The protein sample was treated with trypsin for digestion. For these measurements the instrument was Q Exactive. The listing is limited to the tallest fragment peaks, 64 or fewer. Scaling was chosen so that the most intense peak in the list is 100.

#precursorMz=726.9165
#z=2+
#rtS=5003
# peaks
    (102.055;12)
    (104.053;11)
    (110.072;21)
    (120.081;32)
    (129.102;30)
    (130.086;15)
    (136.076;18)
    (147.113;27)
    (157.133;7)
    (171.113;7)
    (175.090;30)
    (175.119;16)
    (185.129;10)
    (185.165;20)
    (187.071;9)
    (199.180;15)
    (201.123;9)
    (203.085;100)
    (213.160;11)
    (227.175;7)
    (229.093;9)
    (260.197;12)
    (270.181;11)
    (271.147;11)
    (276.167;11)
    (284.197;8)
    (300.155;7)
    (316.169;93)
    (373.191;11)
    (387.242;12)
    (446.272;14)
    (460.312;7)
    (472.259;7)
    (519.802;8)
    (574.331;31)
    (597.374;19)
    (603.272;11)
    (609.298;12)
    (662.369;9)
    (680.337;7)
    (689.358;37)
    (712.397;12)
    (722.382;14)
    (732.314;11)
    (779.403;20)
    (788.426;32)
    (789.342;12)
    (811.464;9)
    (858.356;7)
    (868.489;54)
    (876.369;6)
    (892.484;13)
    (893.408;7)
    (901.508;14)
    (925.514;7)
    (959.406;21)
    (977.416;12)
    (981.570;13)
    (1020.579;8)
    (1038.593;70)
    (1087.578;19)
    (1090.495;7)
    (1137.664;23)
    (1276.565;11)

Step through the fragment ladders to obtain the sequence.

Neutral precursor mass: 1451.818 Da, from m/z 726.9165 at charge 2+.

y ions, from the C-terminus, starting at water plus a proton (19.018):
y1 147.113: +128.095 = K
y2 260.197: +113.084 = L/I
y4 460.312: +200.115 = perhaps L/I + S, or T + V (order unknown)
y5 597.374: +137.062 = H
y6 712.397: +115.023 = D
y7 811.464: +99.067 = V
y8 868.489: +57.025 = G
y9 981.570: +113.081 = L/I
y10 1038.593: +57.023 = G
y11 1137.664: +99.071 = V
MH+ - last y ion: 315.16 = an unread stretch

b ladder as read from the N-terminus, with a proton (1.007) as the base:
b2 203.085: +202.078 = perhaps A + M, or D + S, or T + T (order unknown)
b3 316.169: +113.084 = L/I
b? 472.259: +156.090 = perhaps R, or G + V (order unknown)

These singly charged ions give only part of the sequence: <gap 202.078>LVGLGVDH<gap 200.115>LK. L is written for L/I.

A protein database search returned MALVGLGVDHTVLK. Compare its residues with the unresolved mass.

- MA: calculated 202.078, observed 202.078
- TV: calculated 200.116, observed 200.115
Total: 1451.817 Da calculated, 1451.818 Da from the precursor.

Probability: 99%
Ion assignments: imm M (104.053), imm H (110.072), y1-H2O (129.102), y1-NH3 (130.086), y1 (147.113), internal AL-CO (157.133), internal GL (171.113), a2 (175.090), internal AL (185.129), internal LV-CO (185.165), internal TV (201.123), b2 (203.085), internal LV (213.160), y2 (260.197), internal LVG (270.181), internal ALV (284.197), b3 (316.169), y4 (460.312), b5 (472.259), y10^2 (519.802), y5 (597.374), y6 (712.397), y7 (811.464), y8 (868.489), y9 (981.570), y10-H2O (1020.579), y10 (1038.593), y11 (1137.664)